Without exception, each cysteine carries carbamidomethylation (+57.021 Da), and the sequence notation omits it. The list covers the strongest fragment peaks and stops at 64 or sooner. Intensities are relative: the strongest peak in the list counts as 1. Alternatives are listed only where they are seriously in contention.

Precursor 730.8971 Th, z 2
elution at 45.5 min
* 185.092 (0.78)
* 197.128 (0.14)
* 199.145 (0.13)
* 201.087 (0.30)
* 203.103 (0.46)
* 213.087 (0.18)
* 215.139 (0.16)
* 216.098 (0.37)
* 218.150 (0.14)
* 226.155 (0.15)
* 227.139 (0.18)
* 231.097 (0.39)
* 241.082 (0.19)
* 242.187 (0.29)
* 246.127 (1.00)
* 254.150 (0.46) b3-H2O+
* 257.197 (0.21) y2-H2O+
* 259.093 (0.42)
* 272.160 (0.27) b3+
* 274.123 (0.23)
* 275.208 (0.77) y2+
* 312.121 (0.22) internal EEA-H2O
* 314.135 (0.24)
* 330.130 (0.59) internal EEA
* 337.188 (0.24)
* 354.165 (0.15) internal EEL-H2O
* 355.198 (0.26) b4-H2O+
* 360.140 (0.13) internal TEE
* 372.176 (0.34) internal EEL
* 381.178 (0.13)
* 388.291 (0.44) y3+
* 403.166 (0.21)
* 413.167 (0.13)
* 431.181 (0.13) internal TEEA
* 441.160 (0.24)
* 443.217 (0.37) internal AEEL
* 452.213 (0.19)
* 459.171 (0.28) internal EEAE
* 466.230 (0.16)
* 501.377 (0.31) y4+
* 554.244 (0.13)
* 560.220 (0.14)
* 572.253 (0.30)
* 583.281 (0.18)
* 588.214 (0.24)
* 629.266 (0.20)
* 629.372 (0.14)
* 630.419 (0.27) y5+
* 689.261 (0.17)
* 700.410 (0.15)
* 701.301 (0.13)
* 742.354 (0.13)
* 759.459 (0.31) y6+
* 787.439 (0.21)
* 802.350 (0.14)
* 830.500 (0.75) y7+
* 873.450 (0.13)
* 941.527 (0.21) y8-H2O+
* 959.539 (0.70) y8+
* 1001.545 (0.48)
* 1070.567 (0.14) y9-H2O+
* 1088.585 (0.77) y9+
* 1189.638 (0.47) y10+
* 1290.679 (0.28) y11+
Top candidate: GLTTEEAEELLKK - 99%
Matched intensity: 47%; Bonds covered: 10 of 12; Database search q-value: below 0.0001; Taxon: Leishmania mexicana; Measured neutral mass: 1459.780 Da; Residues whose order the peaks leave open: G1-L2

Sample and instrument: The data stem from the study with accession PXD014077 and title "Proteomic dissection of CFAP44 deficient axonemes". Source species: Leishmania mexicana MHOM/GT/2001/U1103. Conditions of this sample: strain: MHOM/GT/2001/U1103 Cas9 T7; material: flagellar skeletons (axonemes) of promastigotes; genotype: parental (Cas9 T7); extract: detergent- and salt-insoluble flagellar skeleton fraction. For digestion, trypsin was used. Instrument: Q Exactive; fragmentation: HCD.